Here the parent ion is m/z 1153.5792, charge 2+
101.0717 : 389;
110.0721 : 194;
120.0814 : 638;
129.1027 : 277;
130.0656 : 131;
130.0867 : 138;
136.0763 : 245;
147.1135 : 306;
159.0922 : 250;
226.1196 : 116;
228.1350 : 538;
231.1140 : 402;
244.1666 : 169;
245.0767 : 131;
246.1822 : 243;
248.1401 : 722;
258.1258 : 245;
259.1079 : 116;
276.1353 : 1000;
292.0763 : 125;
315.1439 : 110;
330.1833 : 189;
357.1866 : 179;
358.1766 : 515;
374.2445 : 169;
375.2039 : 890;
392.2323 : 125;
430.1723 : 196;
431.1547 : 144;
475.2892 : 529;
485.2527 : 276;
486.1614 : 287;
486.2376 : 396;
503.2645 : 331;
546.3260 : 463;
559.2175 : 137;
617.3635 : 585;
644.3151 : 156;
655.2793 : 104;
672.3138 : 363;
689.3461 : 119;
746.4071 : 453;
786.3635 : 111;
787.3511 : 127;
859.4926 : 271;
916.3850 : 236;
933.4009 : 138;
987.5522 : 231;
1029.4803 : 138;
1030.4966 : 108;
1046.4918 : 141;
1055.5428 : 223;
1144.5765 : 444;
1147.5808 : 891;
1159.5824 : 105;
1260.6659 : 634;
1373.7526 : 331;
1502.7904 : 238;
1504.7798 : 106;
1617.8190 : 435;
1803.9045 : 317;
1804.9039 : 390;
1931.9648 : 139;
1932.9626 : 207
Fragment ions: 276.1353 b2; 1147.5808 y10; 375.2039 b3; 248.1401 a2; 120.0814 imm F; 1260.6659 y11; 617.3635 y6; 228.1350 int. VQ; 475.2892 y4; 358.1766 b3-17; 546.3260 y5; 746.4071 y7; 1144.5765 prec-18(2+); 1617.8190 y14; 486.2376 b4-17; 1804.9039 y15+i; 101.0717 a1; 672.3138 b5-17; 503.2645 b4; 1373.7526 y12; 1803.9045 y15; 147.1135 y1; 129.1027 y1-18; 485.2527 b4-18; 859.4926 y8; 159.0922 imm W; 258.1258 b2-18; 246.1822 y2; 1502.7904 y13; 916.3850 b7-17; 987.5522 y9; 1932.9626 y16+i; 430.1723 int. QWD; 374.2445 y3; 431.1547 int. WDE; 1046.4918 b8; 1931.9648 y16; 1029.4803 b8-17; 130.0867 y1-17; 559.2175 int. QWDE; 245.0767 int. DE; 787.3511 b6-17; 689.3461 b5; 259.1079 b2-17; 786.3635 b6-18; 315.1439 int. QW; 1159.5824 b9
Top hit: QFVQWDELLC(+57.02)QLEAATQVK
Posterior probability: 99%
Modifications: carbamidomethylation on C10
Mass error: +1.1 ppm
Explained intensity: 84%
Organism: Homo sapiens
Observed mass: 2305.144 Da

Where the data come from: The sample analysed here came from Homo sapiens. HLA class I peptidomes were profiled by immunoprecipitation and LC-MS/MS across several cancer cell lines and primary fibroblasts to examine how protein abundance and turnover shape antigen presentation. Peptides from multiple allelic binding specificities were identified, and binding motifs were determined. Frag. method: HCD.